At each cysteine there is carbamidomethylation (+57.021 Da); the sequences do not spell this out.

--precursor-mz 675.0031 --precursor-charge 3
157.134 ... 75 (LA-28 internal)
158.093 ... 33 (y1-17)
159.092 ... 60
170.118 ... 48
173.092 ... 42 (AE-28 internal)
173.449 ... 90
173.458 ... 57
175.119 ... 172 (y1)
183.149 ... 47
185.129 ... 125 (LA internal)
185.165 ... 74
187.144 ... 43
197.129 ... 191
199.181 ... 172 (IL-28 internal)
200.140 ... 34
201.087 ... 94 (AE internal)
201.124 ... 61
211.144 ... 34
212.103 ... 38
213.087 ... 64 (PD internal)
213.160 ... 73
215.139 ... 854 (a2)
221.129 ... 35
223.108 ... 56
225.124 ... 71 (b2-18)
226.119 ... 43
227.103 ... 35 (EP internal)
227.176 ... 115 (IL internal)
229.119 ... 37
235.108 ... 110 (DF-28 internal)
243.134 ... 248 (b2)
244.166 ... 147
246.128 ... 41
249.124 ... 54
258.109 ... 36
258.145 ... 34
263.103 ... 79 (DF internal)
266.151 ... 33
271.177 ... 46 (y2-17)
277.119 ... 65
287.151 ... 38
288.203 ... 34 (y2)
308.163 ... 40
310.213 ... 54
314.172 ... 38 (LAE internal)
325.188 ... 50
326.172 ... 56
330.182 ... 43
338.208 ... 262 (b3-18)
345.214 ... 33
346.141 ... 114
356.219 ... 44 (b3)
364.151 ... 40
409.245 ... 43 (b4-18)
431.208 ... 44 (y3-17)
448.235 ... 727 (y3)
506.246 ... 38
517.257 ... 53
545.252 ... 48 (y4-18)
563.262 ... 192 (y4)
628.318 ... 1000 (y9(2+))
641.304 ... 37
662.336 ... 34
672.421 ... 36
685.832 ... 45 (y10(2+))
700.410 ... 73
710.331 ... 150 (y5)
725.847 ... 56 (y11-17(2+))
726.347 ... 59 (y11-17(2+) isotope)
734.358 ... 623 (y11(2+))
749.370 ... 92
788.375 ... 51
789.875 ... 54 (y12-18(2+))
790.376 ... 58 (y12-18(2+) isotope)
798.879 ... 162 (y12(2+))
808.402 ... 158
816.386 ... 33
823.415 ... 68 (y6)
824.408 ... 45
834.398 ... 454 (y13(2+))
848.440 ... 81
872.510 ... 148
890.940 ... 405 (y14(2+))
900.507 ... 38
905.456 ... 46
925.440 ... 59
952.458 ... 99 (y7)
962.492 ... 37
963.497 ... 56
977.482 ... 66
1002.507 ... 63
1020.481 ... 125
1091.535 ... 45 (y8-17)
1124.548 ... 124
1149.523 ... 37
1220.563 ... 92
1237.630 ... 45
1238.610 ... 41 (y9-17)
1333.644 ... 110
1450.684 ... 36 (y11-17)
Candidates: {"EILAEPDFREIFN[+0.9840]CIR": "secure"}
Intensity explained: 66%
Bond coverage: 13 of 15
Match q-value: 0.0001
Protein match: Putative iron-sulfur cluster-binding protein (HMPREF0397_1653, D5REL8)
Taxon: Fusobacterium nucleatum
Residues whose order the peaks leave open: E1-I2, F8-R9

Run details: The material is from Fusobacterium nucleatum subsp. nucleatum ATCC 23726. Recorded for this sample: strain: ATCC 23726; material: cells; genome: NZ_CP028109.1. enzyme=trypsin. The spectra come from Orbitrap Fusion, and fragmentation was by HCD.